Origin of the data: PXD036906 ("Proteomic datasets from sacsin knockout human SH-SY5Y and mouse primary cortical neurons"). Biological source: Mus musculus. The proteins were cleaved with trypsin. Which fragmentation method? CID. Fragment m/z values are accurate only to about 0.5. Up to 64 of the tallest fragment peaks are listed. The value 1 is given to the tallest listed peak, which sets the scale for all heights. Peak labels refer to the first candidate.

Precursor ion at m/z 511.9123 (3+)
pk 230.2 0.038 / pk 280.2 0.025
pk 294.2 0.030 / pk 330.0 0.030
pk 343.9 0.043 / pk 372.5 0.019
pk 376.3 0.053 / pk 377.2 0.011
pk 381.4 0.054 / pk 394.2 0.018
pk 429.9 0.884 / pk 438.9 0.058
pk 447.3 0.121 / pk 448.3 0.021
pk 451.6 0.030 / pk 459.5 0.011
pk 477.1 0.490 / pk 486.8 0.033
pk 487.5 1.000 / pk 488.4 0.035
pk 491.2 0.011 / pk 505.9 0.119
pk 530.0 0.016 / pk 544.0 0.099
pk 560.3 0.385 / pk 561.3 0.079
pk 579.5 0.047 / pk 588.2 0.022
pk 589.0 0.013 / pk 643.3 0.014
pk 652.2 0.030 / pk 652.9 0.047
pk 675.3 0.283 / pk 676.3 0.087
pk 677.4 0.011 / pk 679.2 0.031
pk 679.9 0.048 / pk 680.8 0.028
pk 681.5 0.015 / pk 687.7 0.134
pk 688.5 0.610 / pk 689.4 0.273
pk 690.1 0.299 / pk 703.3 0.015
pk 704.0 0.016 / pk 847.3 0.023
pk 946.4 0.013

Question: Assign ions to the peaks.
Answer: y6 (687.7); y8^2 +DG (429.9); b3 +[TMT6plex]-FC[Trioxidation]M[Oxidation] (675.3); b5 +DG (847.3); b6 +V (946.4); precursor-H2O^3 (505.9); b3 13C (676.3)

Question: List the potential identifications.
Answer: [TMT6plex]-FC[Trioxidation]M[Oxidation]DGVQTALR
Certainty: good

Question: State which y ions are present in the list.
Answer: y6 and y8.

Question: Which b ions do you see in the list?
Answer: b3, b5 and b6.

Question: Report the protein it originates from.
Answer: Conserved oligomeric Golgi complex subunit 4 (Cog4, Q8R1U1), residues 137 to 147.